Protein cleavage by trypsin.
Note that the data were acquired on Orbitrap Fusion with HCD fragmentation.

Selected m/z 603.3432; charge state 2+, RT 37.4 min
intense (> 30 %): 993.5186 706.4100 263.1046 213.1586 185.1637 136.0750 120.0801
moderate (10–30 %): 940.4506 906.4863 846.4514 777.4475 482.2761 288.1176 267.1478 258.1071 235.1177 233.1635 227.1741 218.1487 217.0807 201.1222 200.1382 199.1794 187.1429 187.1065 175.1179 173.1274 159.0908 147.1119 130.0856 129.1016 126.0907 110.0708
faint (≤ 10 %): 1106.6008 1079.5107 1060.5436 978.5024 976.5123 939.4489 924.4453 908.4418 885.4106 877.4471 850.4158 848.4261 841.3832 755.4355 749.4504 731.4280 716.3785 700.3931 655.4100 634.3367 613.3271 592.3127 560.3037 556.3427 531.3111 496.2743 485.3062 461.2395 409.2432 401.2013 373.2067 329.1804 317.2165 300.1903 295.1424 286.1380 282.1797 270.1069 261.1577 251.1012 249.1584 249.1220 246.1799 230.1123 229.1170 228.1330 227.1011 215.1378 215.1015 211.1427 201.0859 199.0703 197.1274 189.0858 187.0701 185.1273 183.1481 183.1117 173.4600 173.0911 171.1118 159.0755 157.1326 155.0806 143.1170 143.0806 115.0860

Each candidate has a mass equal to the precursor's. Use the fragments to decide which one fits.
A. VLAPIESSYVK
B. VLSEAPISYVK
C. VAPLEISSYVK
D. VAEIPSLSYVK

B - VLSEAPISYVK.

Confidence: almost certain, 99%
Peaks accounted for:
129.1016 y1-H2O
130.0856 y1-NH3
136.0750 Y immonium
147.1119 y1
185.1637 a2
213.1586 b2
246.1799 y2
270.1069 int SEA-H2O
282.1797 b3-H2O
288.1176 int SEA
300.1903 b3
401.2013 int LSEA
409.2432 y3
461.2395 int PISY
496.2743 y4
560.3037 int PISYV
706.4100 y6
777.4475 y7
906.4863 y8
993.5186 y9
1106.6008 y10